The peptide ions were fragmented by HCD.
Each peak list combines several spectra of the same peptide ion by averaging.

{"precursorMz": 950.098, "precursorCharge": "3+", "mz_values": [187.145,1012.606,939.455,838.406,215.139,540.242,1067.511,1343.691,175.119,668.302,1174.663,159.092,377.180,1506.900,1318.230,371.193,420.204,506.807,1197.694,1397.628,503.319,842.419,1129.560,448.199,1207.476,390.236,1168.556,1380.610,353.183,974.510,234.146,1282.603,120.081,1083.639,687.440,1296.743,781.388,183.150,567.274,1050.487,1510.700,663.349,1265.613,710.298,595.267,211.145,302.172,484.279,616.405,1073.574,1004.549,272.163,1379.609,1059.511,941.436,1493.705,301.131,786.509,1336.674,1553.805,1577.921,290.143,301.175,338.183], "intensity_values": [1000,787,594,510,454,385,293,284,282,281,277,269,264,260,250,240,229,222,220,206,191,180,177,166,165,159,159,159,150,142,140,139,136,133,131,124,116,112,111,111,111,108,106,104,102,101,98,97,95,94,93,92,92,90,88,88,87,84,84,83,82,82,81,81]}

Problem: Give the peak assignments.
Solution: imm F 120.081; imm W 159.092; y1 175.119; internal-TGL 272.163; y2 290.143; internal-GGW 301.131; y3 377.180; a4 420.204; b4 448.199; y4 540.242; a5 567.274; b5 595.267; y5 668.302; b6 710.298; y6 781.388; y7 838.406; y8 939.455; y9-NH3 1050.487; y9 1067.511; y10 1168.556; b12-H2O 1207.476; y11 1282.603; y12-H2O 1379.609; y12-NH3 1380.610; y12 1397.628; y13-NH3 1493.705; y13 1510.700

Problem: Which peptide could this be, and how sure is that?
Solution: FGGWFDGNGDATLLDNTQTGLQYSDR, probability 99%

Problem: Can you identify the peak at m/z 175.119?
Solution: m/z 175.119 is assigned as y1, that is, the last residue (R), charge 1+.

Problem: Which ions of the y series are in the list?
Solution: y1, y2, y3, y4, y5, y6, y7, y8, y9, y10, y11, y12 and y13.